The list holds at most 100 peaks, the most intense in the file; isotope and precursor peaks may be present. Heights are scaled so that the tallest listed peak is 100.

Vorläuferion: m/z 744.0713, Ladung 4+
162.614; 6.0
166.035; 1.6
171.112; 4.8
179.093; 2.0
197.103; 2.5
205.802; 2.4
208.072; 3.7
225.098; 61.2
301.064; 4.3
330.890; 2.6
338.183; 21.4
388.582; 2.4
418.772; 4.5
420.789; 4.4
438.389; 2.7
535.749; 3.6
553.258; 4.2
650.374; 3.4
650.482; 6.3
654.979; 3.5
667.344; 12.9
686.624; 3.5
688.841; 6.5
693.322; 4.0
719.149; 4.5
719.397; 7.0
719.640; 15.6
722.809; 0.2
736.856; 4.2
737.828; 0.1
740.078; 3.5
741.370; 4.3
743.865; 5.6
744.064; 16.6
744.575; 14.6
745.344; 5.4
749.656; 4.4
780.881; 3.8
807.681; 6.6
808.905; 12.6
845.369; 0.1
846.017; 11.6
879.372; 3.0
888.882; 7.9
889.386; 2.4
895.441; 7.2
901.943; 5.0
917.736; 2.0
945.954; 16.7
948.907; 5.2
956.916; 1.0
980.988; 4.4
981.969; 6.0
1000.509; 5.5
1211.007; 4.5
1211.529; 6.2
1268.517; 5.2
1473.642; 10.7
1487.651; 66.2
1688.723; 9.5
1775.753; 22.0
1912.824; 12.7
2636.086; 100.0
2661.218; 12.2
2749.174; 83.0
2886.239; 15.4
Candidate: SHITDSSGFEHSSSEGRDEFVENYEK (90%)
PTMs: none
Elemental formula: C125H181N35O50
Theoretical neutral mass: 2972.2697 Da
Mass error: -4.6 ppm
Share of listed intensity explained: 50%
Bonds covered: 8 of 25
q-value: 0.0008
From protein: LOW QUALITY PROTEIN: microtubule-associated protein 1A-like (LOC113106275, A0A6P6PRR7)
Protein positions: 1763-1788
Measured neutral mass: 2972.256 Da
Order taken from the database: T4-E10, S13-E15, G16-E22, N23-K26
What each peak is: 197.103 [a2] | 225.098 [b2] | 338.183 [b3] | 553.258 [y4] | 693.322 [y11(2+)] | 807.681 [b22(3+)] | 879.372 [y23(3+)] | 956.916 [y16(2+)] | 1211.007 [b22(2+)] | 1688.723 [y14] | 1775.753 [y15] | 1912.824 [y16] | 2636.086 [y23] | 2749.174 [y24] | 2886.239 [y25]

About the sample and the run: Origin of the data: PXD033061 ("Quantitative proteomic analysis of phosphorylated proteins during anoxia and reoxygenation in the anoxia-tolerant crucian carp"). Organism(s): Carassius carassius. Sample conditions: material: brain; extract: phosphopeptides (TiO2 enrichment). The peptides result from digestion with trypsin. Instrument: Q Exactive.